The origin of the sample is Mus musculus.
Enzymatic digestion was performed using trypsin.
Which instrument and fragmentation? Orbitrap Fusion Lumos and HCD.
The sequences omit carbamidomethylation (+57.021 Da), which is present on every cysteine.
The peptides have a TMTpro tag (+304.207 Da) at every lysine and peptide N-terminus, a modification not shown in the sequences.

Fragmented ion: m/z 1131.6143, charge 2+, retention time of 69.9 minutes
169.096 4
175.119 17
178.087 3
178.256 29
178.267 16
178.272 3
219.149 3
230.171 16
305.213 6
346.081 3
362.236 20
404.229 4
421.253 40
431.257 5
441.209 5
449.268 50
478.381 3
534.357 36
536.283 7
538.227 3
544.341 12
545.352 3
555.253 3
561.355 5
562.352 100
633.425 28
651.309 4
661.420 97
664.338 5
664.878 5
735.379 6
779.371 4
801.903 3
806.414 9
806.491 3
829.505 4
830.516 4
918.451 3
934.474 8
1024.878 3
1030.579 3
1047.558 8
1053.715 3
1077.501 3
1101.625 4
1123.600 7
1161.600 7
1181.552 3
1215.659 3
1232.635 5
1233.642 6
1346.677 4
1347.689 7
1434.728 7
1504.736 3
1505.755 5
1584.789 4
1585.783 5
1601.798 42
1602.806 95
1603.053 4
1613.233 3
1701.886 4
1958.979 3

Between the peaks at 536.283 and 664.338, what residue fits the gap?
The step is 128.055; glutamine (Q) has residue mass 128.059 and matches it.

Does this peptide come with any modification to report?
None to report.

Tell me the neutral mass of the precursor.
2261.214 Da, from (m/z − 1.00728) × 2.

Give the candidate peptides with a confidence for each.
{"GSLVPASNANLQAAQDFVR": "confident, 99%"}

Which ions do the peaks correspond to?
169.10: internal-PA, 175.12: y(1), 305.21: whole tag, 362.24: b(1), 404.23: y(3)-NH3, 421.25: y(3), 431.26: b(2)-H2O, 441.21: internal-PASNA, 449.27: b(2), 534.36: a(3), 536.28: y(4), 544.34: b(3)-H2O, 555.25: internal-PASNAN, 562.35: b(3), 633.43: a(4), 661.42: b(4), 664.34: y(5), 735.38: y(6), 806.41: y(7), 829.51: b(6), 934.47: y(8), 1030.58: b(8), 1047.56: y(9), 1101.63: b(9), 1161.60: y(10), 1215.66: b(10), 1232.64: y(11), 1233.64: y(11) iso1, 1346.68: y(12), 1504.74: y(14), 1584.79: y(15)-NH3, 1585.78: y(15)-NH3 iso1, 1601.80: y(15)

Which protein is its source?
Inter-alpha-trypsin inhibitor heavy chain H1 (Itih1, Q61702), residues 339 to 357.